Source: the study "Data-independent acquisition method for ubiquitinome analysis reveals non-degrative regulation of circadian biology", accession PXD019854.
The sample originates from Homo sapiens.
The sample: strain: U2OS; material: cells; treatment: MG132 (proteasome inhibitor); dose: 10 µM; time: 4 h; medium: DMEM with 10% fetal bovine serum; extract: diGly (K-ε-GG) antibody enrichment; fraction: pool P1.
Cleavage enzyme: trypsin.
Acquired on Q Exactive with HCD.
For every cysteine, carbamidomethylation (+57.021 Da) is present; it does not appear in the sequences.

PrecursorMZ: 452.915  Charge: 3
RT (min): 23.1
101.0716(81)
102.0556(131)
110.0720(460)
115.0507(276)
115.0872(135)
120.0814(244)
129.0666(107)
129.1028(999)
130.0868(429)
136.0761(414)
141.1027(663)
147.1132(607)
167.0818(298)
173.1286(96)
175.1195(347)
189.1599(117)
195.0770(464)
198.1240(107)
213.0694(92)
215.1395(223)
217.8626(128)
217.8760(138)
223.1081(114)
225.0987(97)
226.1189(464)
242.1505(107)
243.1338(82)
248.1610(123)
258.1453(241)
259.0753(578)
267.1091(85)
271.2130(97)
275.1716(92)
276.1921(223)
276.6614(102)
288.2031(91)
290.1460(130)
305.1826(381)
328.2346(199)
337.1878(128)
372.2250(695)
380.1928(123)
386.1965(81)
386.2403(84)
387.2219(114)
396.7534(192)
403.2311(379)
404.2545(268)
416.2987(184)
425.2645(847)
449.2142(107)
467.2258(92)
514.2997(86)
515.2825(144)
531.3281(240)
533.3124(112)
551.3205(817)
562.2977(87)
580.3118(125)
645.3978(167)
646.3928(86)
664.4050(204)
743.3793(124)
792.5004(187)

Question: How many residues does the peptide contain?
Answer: It has 10 residues.

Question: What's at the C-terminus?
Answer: K, lysine.

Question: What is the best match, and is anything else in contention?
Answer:
#1 LEHSLYK(+114.04)PQK (99%)

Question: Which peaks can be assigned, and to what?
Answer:
129.1028 → y1-H2O
372.2250 → y3
147.1132 → y1
110.0720 → H immonium
130.0868 → y1-NH3
136.0761 → Y immonium
258.1453 → y2-NH3
215.1395 → a2
102.0556 → E immonium
580.3118 → b5
743.3793 → b6
380.1928 → b3
449.2142 → b4-H2O
467.2258 → b4
275.1716 → y2
562.2977 → b5-H2O
243.1338 → b2
101.0716 → Q immonium

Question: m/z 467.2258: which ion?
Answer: The peak at m/z 467.2258 is b4: the first 4 residues (LEHS), charge 1+.

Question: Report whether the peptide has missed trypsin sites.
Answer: No.

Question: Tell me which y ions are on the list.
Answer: y1, y2 and y3.